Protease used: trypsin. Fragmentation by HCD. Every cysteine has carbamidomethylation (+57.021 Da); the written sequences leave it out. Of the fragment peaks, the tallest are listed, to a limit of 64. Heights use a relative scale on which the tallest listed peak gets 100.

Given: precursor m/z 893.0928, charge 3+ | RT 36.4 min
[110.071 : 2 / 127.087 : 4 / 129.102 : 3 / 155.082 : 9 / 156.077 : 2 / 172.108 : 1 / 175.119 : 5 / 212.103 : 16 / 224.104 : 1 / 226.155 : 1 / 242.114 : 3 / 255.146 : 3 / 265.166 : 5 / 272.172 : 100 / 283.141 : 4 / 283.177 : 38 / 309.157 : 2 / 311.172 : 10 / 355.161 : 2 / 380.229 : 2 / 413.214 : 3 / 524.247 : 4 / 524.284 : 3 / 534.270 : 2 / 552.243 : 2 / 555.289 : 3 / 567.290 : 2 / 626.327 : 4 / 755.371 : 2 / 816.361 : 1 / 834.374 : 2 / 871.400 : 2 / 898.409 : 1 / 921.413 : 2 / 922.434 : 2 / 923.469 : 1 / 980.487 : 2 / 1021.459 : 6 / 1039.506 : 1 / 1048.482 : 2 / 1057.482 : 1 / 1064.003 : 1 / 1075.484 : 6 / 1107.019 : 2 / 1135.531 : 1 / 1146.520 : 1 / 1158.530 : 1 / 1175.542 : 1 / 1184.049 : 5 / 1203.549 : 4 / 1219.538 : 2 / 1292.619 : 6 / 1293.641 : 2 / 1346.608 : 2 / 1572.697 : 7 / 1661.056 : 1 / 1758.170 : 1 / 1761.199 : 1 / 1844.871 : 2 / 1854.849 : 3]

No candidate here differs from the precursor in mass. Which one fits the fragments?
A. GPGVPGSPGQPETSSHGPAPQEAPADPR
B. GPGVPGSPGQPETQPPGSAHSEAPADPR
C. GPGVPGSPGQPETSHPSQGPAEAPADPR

C = GPGVPGSPGQPETSHPSQGPAEAPADPR.

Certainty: confident, 99%
Assigned peaks:
* 175.12 = y1
* 272.17 = y2
* 555.29 = y5
* 626.33 = y6
* 755.37 = y7
* 923.47 = y9
* 980.49 = y10
* 1292.62 = y13
* 922.43 = y18++
* 1107.02 = y22++
* 1135.53 = y23++
* 1184.05 = y24++
* 155.08 = b2
* 212.10 = b3
* 311.17 = b4
* 1203.55 = b26++
* 255.15 = y2-NH3
* 1175.54 = y24-NH3++
* 534.27 = b7-H2O
* 127.09 = a2
* 283.18 = a4
* 224.10 = int PGS-H2O
* 242.11 = int PGS
* 283.14 = int PGQ
* 355.16 = int QPE
* 524.25 = int PGSPGQ
* 552.24 = int PETSH
* 110.07 = imm(H)